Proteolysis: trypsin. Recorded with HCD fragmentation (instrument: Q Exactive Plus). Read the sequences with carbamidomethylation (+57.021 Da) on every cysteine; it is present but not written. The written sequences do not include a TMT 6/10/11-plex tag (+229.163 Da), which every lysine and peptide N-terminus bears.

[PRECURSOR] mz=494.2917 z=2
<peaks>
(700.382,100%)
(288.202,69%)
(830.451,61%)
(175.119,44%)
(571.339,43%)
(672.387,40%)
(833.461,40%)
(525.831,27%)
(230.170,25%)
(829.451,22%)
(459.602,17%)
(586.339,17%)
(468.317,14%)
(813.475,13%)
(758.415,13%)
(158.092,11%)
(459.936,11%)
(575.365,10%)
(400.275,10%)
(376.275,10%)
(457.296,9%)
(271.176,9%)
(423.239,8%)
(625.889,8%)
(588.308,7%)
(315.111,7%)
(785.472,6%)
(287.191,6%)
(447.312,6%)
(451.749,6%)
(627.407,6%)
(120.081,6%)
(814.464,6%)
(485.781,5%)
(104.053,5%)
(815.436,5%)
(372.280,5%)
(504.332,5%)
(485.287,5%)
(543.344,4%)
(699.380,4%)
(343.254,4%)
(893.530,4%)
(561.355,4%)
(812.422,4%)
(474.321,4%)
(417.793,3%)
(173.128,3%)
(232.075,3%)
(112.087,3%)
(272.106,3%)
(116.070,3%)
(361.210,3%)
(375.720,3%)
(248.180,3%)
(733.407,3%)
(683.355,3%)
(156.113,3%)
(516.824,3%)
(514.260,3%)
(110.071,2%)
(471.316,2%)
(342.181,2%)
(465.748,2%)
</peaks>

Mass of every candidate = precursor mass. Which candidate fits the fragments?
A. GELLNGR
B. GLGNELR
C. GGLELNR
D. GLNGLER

B, namely GLGNELR.

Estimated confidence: 0.99
Fragment assignments: 112.087 -> immonium R-NH3; 158.092 -> y1-NH3+; 175.119 -> y1+; 230.170 -> whole tag; 271.176 -> y2-NH3+; 287.191 -> b1+; 288.202 -> y2+; 372.280 -> a2+; 400.275 -> b2+; 457.296 -> b3+; 485.287 -> precursor-H2O++; 485.781 -> precursor-NH3++; 514.260 -> y4-NH3+; 543.344 -> a4+; 571.339 -> b4+; 588.308 -> y5+; 672.387 -> a5+; 683.355 -> b5-NH3+; 700.382 -> b5+